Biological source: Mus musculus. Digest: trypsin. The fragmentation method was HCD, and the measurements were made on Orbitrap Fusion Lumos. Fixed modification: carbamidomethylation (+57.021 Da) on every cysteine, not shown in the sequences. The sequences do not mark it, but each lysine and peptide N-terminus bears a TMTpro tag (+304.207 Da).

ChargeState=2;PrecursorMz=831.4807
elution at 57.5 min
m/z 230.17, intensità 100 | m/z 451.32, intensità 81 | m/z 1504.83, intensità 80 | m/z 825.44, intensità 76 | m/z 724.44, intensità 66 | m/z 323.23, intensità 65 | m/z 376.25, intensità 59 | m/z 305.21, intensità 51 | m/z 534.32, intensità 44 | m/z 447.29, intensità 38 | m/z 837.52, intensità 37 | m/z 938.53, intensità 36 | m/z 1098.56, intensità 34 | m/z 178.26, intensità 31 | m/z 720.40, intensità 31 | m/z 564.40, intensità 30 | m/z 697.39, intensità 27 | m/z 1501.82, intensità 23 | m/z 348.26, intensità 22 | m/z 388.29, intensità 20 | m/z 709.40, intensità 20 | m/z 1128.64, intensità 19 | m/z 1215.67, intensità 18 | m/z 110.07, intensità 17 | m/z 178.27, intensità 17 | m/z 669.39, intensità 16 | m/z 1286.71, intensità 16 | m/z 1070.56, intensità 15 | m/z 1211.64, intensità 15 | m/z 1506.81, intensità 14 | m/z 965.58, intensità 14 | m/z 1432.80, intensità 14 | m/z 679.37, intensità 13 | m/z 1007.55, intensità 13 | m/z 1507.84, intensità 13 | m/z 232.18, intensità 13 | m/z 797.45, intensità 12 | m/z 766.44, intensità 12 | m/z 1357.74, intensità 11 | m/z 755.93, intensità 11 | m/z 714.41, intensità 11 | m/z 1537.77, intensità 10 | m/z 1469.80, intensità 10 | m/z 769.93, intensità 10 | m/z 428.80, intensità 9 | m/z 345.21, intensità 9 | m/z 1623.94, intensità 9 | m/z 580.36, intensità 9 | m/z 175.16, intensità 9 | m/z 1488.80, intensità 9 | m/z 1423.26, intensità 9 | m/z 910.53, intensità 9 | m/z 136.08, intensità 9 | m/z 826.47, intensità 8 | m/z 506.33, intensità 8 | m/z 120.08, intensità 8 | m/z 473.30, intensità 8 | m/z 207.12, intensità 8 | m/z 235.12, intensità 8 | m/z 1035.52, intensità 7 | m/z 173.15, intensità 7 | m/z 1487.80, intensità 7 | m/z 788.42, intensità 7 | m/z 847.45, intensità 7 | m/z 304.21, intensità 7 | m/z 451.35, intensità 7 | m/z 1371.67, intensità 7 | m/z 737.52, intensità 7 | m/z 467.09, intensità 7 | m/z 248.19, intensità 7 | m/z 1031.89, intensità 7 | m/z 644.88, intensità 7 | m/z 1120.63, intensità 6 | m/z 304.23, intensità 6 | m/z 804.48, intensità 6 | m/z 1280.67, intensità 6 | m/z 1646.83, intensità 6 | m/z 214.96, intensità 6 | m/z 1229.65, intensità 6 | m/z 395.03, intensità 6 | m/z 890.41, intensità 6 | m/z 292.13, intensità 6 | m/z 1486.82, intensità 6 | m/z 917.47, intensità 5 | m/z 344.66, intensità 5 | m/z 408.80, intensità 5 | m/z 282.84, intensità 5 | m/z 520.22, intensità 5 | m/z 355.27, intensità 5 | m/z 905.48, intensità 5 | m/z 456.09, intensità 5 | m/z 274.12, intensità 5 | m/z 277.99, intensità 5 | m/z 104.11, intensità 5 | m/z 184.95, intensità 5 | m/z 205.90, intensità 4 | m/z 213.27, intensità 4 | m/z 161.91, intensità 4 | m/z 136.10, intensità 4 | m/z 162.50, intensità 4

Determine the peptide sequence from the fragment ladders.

The precursor appears at m/z 831.4807 with charge 2+; its neutral mass is 1660.947 Da.

y series, C-terminal end first, starting from the mass of water plus a proton (19.018):
y1 451.32: +432.30 = K(+304.21)
y2 564.40: +113.08 = L/I
y3 724.44: +160.04 = C(+57.02)
y4 837.52: +113.08 = L/I
y5 965.58: +128.06 = Q
y6 1128.64: +163.06 = Y
y7 1215.67: +87.03 = S
y8 1286.71: +71.04 = A
Spacing between the final y ion and MH+: 375.24 = A with the terminal +304.21

For the b series, read from the N-terminus and start from a proton (1.007):
b1 376.25: +375.24 = A with the terminal +304.21
b2 447.29: +71.04 = A
b3 534.32: +87.03 = S
b4 697.39: +163.07 = Y
b5 825.44: +128.05 = Q
b6 938.53: +113.09 = L/I
b7 1098.56: +160.03 = C(+57.02)
b8 1211.64: +113.08 = L/I
Remaining mass between the last b ion and MH+ - H2O: 432.30 = K(+304.21)

The peptide in the match is AASYQLCLK, at 1660.947 Da by calculation. The steps do not tell L from I, so the letters chosen there are not shown by the ladders.

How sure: very high
Matched peaks: 136.08 -> imm Y | 274.12 -> LC internal | 292.13 -> YQ internal | 305.21 -> tag ion | 348.26 -> a1 | 376.25 -> b1 | 447.29 -> b2 | 451.32 -> y1 | 506.33 -> a3 | 534.32 -> b3 | 564.40 -> y2 | 669.39 -> a4 | 679.37 -> b4-H2O | 697.39 -> b4 | 724.44 -> y3 | 797.45 -> a5 | 825.44 -> b5 | 837.52 -> y4 | 910.53 -> a6 | 938.53 -> b6 | 965.58 -> y5 | 1070.56 -> a7 | 1098.56 -> b7 | 1128.64 -> y6 | 1211.64 -> b8 | 1215.67 -> y7 | 1286.71 -> y8